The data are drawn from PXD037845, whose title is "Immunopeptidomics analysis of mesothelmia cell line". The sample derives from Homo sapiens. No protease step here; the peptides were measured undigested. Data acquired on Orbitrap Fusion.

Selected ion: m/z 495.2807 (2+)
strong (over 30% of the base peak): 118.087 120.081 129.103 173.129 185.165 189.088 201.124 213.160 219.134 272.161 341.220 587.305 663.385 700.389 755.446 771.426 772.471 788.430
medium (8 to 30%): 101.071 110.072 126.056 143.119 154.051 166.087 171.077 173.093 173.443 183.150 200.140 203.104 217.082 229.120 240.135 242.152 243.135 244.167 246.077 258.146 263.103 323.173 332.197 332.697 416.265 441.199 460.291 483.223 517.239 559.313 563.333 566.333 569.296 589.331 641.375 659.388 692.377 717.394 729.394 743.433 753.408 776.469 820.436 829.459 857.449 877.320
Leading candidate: KEETVLATV
Estimated probability: 0.98
Next best: none found
Theoretical neutral mass: 988.5441 Da | Precursor mass error: +2.8 ppm | Intensity explained: 22% | Backbone bonds with an ion: 5 of 8 | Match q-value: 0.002 | Protein: Dolichyl-diphosphooligosaccharide--protein glycosyltransferase subunit 2 (RPN2, P04844) | Protein positions: 154-162 | Species: Homo sapiens
Identified fragments: 700.389: b6, 587.305: b5, 219.134: y2, 118.087: y1, 201.124: y2-H2O, 272.161: y3-H2O, 771.426: b7, 569.296: b5-H2O, 258.146: b2, 240.135: b2-H2O, 559.313: a5, 743.433: a7